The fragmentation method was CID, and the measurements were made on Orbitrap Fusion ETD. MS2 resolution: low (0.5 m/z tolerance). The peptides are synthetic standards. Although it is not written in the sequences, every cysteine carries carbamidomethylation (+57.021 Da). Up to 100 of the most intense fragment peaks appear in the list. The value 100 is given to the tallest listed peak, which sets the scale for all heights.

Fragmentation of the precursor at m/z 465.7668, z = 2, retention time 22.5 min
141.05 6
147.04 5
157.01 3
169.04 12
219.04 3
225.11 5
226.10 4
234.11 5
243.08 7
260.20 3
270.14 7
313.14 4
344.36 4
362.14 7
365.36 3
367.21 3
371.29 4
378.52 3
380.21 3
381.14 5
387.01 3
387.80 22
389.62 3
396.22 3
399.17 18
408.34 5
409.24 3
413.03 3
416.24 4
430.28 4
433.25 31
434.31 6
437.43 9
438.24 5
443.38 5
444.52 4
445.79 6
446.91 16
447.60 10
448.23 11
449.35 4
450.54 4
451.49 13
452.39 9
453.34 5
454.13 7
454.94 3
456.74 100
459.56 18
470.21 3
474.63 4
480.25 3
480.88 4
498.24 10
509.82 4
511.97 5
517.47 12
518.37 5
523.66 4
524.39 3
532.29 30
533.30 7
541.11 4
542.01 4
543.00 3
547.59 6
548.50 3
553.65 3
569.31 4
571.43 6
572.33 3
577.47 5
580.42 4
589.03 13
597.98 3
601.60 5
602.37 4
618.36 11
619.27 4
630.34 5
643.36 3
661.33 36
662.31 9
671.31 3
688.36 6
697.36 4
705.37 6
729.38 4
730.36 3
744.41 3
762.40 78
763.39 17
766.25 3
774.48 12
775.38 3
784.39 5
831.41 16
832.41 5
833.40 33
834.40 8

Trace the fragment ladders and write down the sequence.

The 2+ precursor at m/z 465.7668 corresponds to a neutral mass of 929.519 Da.

Reading from the C-terminal end, the y series starts at water plus a proton (19.018):
y1 147.04: +128.02 = K/Q
y2 260.20: +113.16 = L/I
y4 430.28: +170.08 = possibly A + V, or G + L/I (order not shown)
y5 517.47: +87.19 = S
y6 618.36: +100.89 = T
y7 705.37: +87.01 = S
y8 762.40: +57.03 = G
y9 833.40: +71.00 = A
Difference between MH+ and the last y ion: 97.13 = P

b ladder (N-terminus first), start = proton (1.007):
b2 169.04: +168.03 = possibly A + P (order not shown)
b4 313.14: +144.10 = possibly G + S (order not shown)
b? 671.31: +358.17 = residues not identified by this step
b? 784.39: +113.08 = L/I
Step from the last b ion to MH+ less water: 128.13 = K/Q

Reading, N- to C-terminus: PAGSTS(170.08 Da)L(K/Q) (unresolved stretches are given as masses). Each L may be isoleucine.

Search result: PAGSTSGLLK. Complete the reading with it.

170.08: GL, 170.106 by calculation
The peptide's calculated mass is 929.518 Da.

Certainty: 0.99
Peak assignments:
141.05  a2
147.04  y1
169.04  b2
260.20  y2
313.14  b4
396.22  b5-18
430.28  y4
456.74  precursor-18^2+
517.47  y5
518.37  y5 isotope
618.36  y6
619.27  y6 isotope
671.31  b8
688.36  y7-17
705.37  y7
744.41  y8-18
762.40  y8
763.39  y8 isotope
784.39  b9
833.40  y9
834.40  y9 isotope